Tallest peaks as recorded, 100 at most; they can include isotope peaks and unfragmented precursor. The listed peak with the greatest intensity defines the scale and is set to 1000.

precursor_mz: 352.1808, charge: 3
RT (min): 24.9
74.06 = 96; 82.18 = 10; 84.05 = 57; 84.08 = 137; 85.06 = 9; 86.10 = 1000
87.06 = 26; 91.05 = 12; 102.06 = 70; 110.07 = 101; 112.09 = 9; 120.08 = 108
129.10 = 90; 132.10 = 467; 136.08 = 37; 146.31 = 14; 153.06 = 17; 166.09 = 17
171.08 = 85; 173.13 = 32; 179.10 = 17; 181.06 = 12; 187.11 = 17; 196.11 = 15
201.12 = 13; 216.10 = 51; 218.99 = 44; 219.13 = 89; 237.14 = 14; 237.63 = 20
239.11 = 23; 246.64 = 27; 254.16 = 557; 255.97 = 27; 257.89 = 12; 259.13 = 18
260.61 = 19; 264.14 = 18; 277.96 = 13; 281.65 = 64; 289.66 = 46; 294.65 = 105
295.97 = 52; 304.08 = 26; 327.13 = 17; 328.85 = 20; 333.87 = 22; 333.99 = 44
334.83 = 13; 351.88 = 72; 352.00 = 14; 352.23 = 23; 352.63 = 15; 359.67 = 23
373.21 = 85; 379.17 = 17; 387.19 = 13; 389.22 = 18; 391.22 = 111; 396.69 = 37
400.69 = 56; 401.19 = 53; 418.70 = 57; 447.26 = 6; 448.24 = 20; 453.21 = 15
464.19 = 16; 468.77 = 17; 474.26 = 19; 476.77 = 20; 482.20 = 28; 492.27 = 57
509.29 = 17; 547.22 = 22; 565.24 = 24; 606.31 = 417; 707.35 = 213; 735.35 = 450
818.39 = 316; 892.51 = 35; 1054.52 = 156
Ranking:
1. RPHTNETSL 99%
Calculated monoisotopic mass: 1053.5203 Da; Matched intensity: 73%; Cleavages seen: 7 of 8; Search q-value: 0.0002; Source protein: Colorectal mutant cancer protein (MCC, P23508); Precursor neutral mass: 1053.521 Da; Residues the ladder does not order: R1-P2
Explained peaks:
  132.10 y(1) +L
  219.13 y(2) +S
  401.19 y(7) 2+
  254.16 b(2) +RP
  391.22 b(3) +H
  196.11 b(3) 2+
  492.27 b(4) +T
  246.64 b(4) 2+
  606.31 b(5) +N
  735.35 b(6) +E
  418.70 b(7) 2+ +T
  201.12 y(2)-H2O
  237.14 b(2)-NH3
  373.21 b(3)-H2O
  187.11 b(3)-H2O 2+
  474.26 b(4)-H2O
  237.63 b(4)-H2O 2+
  294.65 b(5)-H2O 2+
  359.67 b(6)-NH3 2+
  818.39 b(7)-H2O
  453.21 b(8)-H2O 2+
  1054.52 parent
  216.10 internal TN
  239.11 internal HT
  482.20 internal HTNE
  74.06 immonium T
  84.05 immonium E-H2O
  86.10 immonium L/I
  87.06 immonium N
  102.06 immonium E
  110.07 immonium H
  112.09 immonium R-NH3

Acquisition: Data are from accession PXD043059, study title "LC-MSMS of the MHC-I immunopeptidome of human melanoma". The sample was obtained from Homo sapiens. Conditions of this sample: extract: MHC class I immunoprecipitated peptides. Protease digestion: not performed. Recorded on orbitrap.